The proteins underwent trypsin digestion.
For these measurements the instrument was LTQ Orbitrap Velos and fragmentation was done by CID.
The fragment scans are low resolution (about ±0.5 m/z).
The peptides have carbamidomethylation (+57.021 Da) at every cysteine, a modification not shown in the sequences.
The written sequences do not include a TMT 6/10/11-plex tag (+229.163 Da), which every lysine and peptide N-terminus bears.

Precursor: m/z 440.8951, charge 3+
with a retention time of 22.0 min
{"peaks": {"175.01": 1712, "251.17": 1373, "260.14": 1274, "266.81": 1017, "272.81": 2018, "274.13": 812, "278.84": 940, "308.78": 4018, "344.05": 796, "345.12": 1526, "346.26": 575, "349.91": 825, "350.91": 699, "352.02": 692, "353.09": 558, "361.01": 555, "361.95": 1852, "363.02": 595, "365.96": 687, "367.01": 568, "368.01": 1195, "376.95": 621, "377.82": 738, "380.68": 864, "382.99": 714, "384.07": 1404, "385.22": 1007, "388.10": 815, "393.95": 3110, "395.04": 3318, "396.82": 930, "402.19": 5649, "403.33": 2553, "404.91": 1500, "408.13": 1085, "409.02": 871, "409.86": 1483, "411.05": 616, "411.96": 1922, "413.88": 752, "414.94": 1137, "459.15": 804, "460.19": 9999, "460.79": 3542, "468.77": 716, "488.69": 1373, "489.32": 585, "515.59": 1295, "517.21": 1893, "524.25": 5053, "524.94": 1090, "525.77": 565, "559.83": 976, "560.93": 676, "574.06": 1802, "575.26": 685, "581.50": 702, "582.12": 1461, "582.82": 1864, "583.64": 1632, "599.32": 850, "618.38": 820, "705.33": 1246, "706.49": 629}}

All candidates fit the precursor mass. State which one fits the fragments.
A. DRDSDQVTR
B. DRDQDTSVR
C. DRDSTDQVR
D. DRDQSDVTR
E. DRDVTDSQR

C (DRDSTDQVR).

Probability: 0.99
Fragment matches:
ion	m/z
y1	175.01
y2	274.13
y3	402.19
y4	517.21
y5	618.38
y6	705.33
y8 2+	488.69
b1	345.12
b3 2+	308.78
b6 2+	460.19
b7 2+	524.25
b8 2+	574.06
y6 M+1	706.49